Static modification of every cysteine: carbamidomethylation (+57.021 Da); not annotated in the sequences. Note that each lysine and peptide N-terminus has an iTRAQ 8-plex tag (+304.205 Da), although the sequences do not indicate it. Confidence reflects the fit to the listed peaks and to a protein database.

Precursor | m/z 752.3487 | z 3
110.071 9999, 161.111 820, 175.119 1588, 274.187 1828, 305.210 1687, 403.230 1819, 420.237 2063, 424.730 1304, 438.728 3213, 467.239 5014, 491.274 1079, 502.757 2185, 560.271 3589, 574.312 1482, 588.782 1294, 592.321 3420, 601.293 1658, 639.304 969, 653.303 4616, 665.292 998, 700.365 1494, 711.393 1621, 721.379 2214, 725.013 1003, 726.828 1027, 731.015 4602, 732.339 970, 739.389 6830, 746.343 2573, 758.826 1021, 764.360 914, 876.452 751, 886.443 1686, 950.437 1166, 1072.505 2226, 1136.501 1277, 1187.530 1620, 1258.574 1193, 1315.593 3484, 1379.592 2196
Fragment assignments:
110.071,H immonium
175.119,y1
274.187,y2
305.210,whole tag
403.230,y3
420.237,b1
438.728,b5(2+)
467.239,b6(2+)
491.274,b2
502.757,b7(2+)
560.271,b8(2+)
574.312,b3-H2O
588.782,b9(2+)
592.321,b3
601.293,y5-CH4SO
653.303,b10(2+)
665.292,y5
700.365,y6-CH4SO
711.393,a4
721.379,b4-H2O
726.828,y13-CH4SO(2+)
731.015,p-CH4SO(3+)
739.389,b4
746.343,b11(2+)
758.826,y13(2+)
764.360,y6
876.452,b5
886.443,y7-CH4SO
950.437,y7
1072.505,y9-CH4SO
1136.501,y9
1187.530,y10-CH4SO
1258.574,y11-CH4SO
1315.593,y12-CH4SO
1379.592,y12
Top candidate: DATFHGADGEWVM[Oxidation]DEVR [0.99]
Calculated monoisotopic mass: 2254.0268 Da | Mass error: -1.1 ppm | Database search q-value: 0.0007

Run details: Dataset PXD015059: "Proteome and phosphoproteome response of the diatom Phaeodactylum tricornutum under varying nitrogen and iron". Sample from Phaeodactylum tricornutum. The sample: material: cells. For digestion, trypsin was used. The mass spectrometer used for acquisition was LTQ Orbitrap Velos.